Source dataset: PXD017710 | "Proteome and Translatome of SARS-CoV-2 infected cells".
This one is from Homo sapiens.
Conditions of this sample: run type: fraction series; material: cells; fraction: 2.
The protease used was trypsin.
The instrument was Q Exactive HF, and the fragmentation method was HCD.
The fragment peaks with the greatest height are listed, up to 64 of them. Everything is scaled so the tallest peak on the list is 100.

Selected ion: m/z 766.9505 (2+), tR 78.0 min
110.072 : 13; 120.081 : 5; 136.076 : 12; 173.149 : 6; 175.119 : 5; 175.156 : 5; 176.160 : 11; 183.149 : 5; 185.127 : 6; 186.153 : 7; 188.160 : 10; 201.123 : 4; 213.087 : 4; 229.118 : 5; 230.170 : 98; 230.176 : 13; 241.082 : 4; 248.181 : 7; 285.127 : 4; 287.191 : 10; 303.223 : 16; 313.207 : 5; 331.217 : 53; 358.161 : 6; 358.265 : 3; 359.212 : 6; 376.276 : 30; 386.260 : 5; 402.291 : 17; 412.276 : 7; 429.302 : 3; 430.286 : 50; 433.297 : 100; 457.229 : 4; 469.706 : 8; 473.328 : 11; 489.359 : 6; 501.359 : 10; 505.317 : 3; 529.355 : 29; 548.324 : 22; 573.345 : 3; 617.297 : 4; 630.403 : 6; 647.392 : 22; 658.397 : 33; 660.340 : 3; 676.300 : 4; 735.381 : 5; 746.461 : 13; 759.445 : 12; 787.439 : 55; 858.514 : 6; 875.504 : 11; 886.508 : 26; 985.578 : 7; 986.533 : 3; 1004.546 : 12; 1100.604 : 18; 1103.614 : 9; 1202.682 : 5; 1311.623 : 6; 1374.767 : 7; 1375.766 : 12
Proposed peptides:
#1 [TMT6plex]-TVVQ[Deamidated]EVVDGK[TMT6plex] 99%
PTMs: a TMT 6/10/11-plex tag on the N-terminus, deamidation on Q4 and a TMT 6/10/11-plex tag on K10
Elemental formula: C62[13C]8H119N13[15N]2O22
Mass error: +0.1 ppm
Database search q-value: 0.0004
Protein: Keratin, type I cytoskeletal 20 (KRT20, P35900)
Species: Homo sapiens
Order not fixed by the main ion series: none
Fragment ions: {"internal VQ[Deamidated]-CO": 201.123, "internal VQ[Deamidated]": 229.118, "intact tag": 230.170, "a1": 303.223, "b1": 331.217, "internal VQ[Deamidated]E": 358.161, "y1-H2O": 358.265, "y1": 376.276, "a2": 402.291, "b2-H2O": 412.276, "b2": 430.286, "y2": 433.297, "internal VVQ[Deamidated]E": 457.229, "a3": 501.359, "b3": 529.355, "y3": 548.324, "a4": 630.403, "y4": 647.392, "b4": 658.397, "y5": 746.461, "a5": 759.445, "b5": 787.439, "a6": 858.514, "y6": 875.504, "b6": 886.508, "b7": 985.578, "y7-H2O": 986.533, "y7": 1004.546, "b8": 1100.604, "y8": 1103.614, "y9": 1202.682}